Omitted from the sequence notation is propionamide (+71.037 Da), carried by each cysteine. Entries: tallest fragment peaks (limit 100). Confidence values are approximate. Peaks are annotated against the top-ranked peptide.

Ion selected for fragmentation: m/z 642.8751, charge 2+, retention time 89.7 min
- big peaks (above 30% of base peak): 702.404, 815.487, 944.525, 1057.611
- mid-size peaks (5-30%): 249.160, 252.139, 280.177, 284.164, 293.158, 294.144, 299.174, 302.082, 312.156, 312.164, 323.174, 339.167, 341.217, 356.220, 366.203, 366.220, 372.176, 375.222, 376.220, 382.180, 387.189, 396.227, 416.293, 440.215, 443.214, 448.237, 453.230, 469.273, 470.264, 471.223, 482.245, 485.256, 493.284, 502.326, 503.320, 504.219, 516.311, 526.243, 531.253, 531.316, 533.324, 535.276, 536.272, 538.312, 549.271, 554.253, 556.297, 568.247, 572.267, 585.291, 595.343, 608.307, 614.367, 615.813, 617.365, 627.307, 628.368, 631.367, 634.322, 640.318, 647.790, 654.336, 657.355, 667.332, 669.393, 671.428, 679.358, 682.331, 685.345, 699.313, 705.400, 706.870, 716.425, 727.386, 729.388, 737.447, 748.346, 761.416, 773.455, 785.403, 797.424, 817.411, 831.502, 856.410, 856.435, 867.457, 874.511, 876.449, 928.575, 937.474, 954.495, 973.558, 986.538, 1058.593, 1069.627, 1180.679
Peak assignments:
y4 502.326
y5 +E 631.367
y6 +A 702.404
y7 +L 815.487
y8 +E 944.525
y9 +I 1057.611
b3 +NLI 341.217
b4 +E 470.264
b4-NH3 453.230
int. LIE 356.220
int. ELE 372.176
int. ELAE 443.214
Likeliest peptide: NLIELAELELK [very high]
PTMs: none | Molecular formula: C58H101N13O19 | Bonds covered: 6 of 10 | Source protein: Sorting nexin-32 (SNX32, Q86XE0) | Species: Homo sapiens | Observed mass: 1283.736 Da | Stretches of unproven order: N1-L2, L8-K11

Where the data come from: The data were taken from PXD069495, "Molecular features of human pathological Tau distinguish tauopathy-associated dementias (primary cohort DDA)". In terms of species, the sample is from Homo sapiens. Pathological Tau was isolated from post-mortem brains of people with different tauopathies (Alzheimer disease, familial AD, chronic traumatic encephalopathy, corticobasal degeneration, Pick's disease, progressive supranuclear palsy, dementia with Lewy bodies) and healthy controls to map disease-specific post-translational modifications. This subset holds data-dependent acquisition runs of sarkosyl-insoluble Tau fractions from Alzheimer disease and chronic traumatic encephalopathy cases. Digestion protease: trypsin. Run on timsTOF Pro.